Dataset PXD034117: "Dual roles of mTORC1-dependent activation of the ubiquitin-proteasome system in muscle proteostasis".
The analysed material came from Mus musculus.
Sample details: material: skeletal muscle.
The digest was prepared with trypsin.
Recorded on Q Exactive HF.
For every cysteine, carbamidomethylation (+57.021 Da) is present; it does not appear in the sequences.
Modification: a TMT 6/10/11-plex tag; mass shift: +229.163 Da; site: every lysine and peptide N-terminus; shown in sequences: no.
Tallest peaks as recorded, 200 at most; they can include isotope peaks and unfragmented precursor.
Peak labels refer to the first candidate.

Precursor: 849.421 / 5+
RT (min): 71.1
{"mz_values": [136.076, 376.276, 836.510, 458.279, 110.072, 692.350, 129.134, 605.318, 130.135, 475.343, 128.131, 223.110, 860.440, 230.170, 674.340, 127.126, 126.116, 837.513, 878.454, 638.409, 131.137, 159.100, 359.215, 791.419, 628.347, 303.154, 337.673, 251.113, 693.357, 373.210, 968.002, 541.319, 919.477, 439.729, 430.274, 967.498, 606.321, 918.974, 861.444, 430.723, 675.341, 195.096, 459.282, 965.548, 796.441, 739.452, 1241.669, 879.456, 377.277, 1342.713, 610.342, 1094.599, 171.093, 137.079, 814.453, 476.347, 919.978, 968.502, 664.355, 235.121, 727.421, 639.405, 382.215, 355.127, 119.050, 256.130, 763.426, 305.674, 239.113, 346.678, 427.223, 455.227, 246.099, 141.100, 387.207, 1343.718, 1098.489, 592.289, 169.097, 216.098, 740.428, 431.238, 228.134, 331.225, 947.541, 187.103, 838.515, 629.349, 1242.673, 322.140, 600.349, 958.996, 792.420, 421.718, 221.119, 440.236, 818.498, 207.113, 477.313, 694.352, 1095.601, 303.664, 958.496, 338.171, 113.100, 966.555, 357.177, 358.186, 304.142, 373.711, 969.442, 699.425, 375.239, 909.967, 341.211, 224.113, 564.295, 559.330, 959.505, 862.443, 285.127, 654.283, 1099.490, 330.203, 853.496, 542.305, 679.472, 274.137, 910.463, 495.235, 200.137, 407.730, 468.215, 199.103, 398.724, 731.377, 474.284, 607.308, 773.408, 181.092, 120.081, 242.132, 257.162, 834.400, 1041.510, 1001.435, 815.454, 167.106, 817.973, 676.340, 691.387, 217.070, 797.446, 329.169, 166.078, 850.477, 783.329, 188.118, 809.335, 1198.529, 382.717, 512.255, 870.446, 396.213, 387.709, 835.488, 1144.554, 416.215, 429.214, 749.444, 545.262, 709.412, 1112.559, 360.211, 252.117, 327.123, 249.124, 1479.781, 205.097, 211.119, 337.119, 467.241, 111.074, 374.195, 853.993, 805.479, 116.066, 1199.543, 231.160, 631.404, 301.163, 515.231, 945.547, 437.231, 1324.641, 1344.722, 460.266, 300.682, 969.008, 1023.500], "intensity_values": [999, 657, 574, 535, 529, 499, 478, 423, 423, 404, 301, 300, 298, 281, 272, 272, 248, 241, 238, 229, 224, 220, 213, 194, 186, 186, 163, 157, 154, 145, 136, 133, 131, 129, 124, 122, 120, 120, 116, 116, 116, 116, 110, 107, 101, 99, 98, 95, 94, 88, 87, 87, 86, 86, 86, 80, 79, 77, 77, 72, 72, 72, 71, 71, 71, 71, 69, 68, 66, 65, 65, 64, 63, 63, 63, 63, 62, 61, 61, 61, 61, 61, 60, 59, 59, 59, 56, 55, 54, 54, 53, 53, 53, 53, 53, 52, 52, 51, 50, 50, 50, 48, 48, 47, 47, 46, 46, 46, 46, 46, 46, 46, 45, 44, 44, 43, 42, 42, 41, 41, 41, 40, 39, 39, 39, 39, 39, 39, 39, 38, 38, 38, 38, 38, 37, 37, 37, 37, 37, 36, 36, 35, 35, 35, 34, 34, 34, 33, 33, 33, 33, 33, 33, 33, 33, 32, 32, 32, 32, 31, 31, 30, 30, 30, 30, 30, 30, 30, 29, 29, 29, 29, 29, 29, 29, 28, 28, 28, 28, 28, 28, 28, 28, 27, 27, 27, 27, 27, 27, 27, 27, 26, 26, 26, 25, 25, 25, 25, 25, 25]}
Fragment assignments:
* 376.276 = y(1)
* 475.343 = y(2)
* 638.409 = y(3)
* 739.452 = y(4)
* 836.510 = y(5)
* 965.548 = y(6)
* 1094.599 = y(7)
* 1241.669 = y(8)
* 1342.713 = y(9)
* 1479.781 = y(10)
* 870.446 = y(12)²⁺
* 918.974 = y(13)²⁺
* 967.498 = y(14)²⁺
* 1144.554 = y(17)²⁺
* 359.215 = b(1)
* 458.279 = b(2)
* 605.318 = b(3)
* 692.350 = b(4)
* 791.419 = b(5)
* 878.454 = b(6)
* 1041.510 = b(7)
* 1112.559 = b(8)
* 818.498 = y(5)-H2O
* 947.541 = y(6)-H2O
* 731.377 = y(10)-H2O²⁺
* 909.967 = y(13)-H2O²⁺
* 958.496 = y(14)-H2O²⁺
* 541.319 = b(3)-CH4SO
* 628.347 = b(4)-CH4SO
* 674.340 = b(4)-H2O
* 727.421 = b(5)-CH4SO
* 773.408 = b(5)-H2O
* 814.453 = b(6)-CH4SO
* 860.440 = b(6)-H2O
* 1023.500 = b(7)-H2O
* 664.355 = a(4)
* 763.426 = a(5)
* 211.119 = int HT-CO
* 216.098 = int TN
* 228.134 = int NL
* 239.113 = int HT
* 249.124 = int TF
* 322.140 = int SYA
* 357.177 = int NLE
* 416.215 = int STNL
* 429.214 = int LEW
* 437.231 = int WLH
* 455.227 = int PPPY
* 495.235 = int PPYH
* 592.289 = int PPPYH
* 110.072 = immonium H
* 120.081 = immonium F
* 136.076 = immonium Y
* 230.170 = tag ion
* 126.116 = tag reporter
* 127.126 = tag reporter
* 128.131 = tag reporter
* 129.134 = tag reporter
* 130.135 = tag reporter
* 131.137 = tag reporter
* 111.074 = immonium H M+1
* 137.079 = immonium Y M+1
* 377.277 = y(1) M+1
* 459.282 = b(2) M+1
* 476.347 = y(2) M+1
* 606.321 = b(3) M+1
* 629.349 = b(4)-CH4SO M+1
* 675.341 = b(4)-H2O M+1
* 676.340 = b(4)-H2O M+2
* 693.357 = b(4) M+1
* 792.420 = b(5) M+1
* 815.454 = b(6)-CH4SO M+1
* 837.513 = y(5) M+1
* 838.515 = y(5) M+2
* 861.444 = b(6)-H2O M+1
* 862.443 = b(6)-H2O M+2
* 879.456 = b(6) M+1
* 910.463 = y(13)-H2O²⁺ M+1
* 919.477 = y(13)²⁺ M+1
* 919.978 = y(13)²⁺ M+2
* 958.996 = y(14)-H2O²⁺ M+1
* 959.505 = y(14)-H2O²⁺ M+2
* 966.555 = y(6) M+1
* 968.002 = y(14)²⁺ M+1
* 968.502 = y(14)²⁺ M+2
* 969.008 = y(14)²⁺ M+3
* 1095.601 = y(7) M+1
* 1242.673 = y(8) M+1
* 1343.718 = y(9) M+1
* 1344.722 = y(9) M+2
Likeliest peptide: EVM[Oxidation]SVSYASTNLEWLHGCPPPYHTFEEPTYVK 0.99
Mods: oxidation on M3
Formula: C188[13C]8H286N42[15N]2O57S2
Theoretical neutral mass: 4242.0484 Da
Share of listed intensity explained: 69%
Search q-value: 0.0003